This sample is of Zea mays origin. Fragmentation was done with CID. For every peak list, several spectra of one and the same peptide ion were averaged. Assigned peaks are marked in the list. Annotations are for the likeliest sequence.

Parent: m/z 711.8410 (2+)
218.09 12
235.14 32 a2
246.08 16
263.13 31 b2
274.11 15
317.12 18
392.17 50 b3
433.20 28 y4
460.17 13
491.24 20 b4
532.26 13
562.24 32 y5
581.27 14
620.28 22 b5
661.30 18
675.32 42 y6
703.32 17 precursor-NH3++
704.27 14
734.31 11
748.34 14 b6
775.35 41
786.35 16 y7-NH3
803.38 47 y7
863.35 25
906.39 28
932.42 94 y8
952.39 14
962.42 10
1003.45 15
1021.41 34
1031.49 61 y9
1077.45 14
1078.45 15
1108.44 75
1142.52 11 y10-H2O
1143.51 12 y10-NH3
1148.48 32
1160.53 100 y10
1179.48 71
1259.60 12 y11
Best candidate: YVEVEQLEGDNK
Est. probability: 0.99
Formula: C61H95N15O24 | Explained intensity: 55% | Residues whose order the peaks leave open: G9-K12